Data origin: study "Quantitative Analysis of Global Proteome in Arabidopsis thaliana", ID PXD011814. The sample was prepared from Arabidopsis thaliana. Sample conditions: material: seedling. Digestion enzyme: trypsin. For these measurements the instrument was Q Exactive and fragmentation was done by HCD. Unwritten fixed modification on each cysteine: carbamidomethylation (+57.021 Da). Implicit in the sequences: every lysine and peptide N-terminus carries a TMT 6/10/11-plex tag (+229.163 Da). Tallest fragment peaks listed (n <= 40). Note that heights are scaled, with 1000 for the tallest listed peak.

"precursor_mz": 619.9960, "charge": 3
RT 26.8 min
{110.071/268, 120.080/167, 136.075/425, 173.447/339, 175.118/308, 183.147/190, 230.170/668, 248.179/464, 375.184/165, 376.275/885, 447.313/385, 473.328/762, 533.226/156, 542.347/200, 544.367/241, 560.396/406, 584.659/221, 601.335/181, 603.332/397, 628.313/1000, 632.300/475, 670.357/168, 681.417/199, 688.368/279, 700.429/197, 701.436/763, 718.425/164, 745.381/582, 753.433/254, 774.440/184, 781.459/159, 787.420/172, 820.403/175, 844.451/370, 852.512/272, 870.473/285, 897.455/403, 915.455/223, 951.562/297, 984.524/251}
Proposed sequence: APDDISSVVLVENDR
P(correct): 99%
Modifications: only the fixed ones
Elemental formula: C76[13C]4H133N20[15N]O29
Monoisotopic mass: 1856.9683 Da
Share of listed intensity explained: 31%
Backbone bonds with an ion: 7 of 14
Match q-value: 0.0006
Observed mass: 1856.966 Da
Matched peaks: y1+ 175.118, whole tag 230.170, y4+ 533.226, b4+ 628.313, y5+ 632.300, y6+ 745.381, y7+ 844.451, b7-H2O+ 897.455, b7+ 915.455